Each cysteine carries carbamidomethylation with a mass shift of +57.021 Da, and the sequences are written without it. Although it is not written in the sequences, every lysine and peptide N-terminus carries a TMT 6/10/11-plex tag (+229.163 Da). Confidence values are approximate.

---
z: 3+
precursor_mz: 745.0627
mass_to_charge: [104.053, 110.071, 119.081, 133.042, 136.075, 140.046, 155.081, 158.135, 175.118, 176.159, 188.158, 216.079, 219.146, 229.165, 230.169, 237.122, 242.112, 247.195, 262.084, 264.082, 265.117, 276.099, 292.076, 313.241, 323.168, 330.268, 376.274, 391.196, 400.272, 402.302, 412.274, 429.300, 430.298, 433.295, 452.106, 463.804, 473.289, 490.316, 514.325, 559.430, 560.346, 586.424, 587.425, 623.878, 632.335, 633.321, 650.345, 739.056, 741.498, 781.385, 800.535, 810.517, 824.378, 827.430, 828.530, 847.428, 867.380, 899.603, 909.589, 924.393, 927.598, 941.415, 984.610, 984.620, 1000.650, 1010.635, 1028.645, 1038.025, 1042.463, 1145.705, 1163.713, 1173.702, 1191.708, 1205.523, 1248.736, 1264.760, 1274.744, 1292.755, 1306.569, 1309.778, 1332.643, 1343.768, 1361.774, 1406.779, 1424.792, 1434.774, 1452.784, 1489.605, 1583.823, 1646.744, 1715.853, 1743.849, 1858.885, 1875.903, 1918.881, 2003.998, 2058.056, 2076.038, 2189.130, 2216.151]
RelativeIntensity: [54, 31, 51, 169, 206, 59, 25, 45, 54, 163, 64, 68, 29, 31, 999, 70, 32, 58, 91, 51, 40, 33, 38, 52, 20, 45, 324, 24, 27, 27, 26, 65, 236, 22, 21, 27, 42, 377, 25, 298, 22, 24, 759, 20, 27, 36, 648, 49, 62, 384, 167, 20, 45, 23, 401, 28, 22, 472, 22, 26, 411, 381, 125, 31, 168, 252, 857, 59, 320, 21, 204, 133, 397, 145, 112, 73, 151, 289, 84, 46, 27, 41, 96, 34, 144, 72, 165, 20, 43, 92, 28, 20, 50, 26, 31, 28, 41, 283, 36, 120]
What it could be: {"KPGSVTYTCMCNK": "very high, 99%"}
Error: -0.5 ppm | Matched intensity: 80% | Bond coverage: 11 of 12 | Taxon: Nematostella vectensis | Neutral mass: 2232.166 Da | Order not shown by the fragments: P2-G3
Labelled peaks: 376.274 = y1, 490.316 = y2, 650.345 = y3, 781.385 = y4, 391.196 = y4(2+), 941.415 = y5, 1042.463 = y6, 1205.523 = y7, 1306.569 = y8, 1646.744 = y12, 587.425 = b1, 741.498 = b3, 828.530 = b4, 927.598 = b5, 1028.645 = b6, 1191.708 = b7, 1292.755 = b8, 1452.784 = b9, 1583.823 = b10, 1743.849 = b11, 473.289 = y2-NH3, 632.335 = y3-H2O, 633.321 = y3-NH3, 924.393 = y5-NH3, 810.517 = b4-H2O, 909.589 = b5-H2O, 1010.635 = b6-H2O, 1173.702 = b7-H2O, 1274.744 = b8-H2O, 1434.774 = b9-H2O, 559.430 = a1, 800.535 = a4, 899.603 = a5, 1000.650 = a6, 1163.713 = a7, 1264.760 = a8, 1424.792 = a9, 1715.853 = a11, 739.056 = precursor-H2O(3+), 155.081 = internal PG, 237.122 = internal TY-CO, 242.112 = internal PGS, 262.084 = internal TC, 264.082 = internal CM-CO, 265.117 = internal TY, 292.076 = internal CM, 452.106 = internal CMC, 104.053 = immonium M, 133.042 = immonium C(cam), 136.075 = immonium Y, 230.169 = intact tag

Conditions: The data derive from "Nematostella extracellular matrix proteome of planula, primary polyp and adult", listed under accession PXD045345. Sample from Nematostella vectensis. Recorded for this sample: material: decellularized mesoglea (extracellular matrix). The digestion used trypsin. Instrument of acquisition: Q Exactive.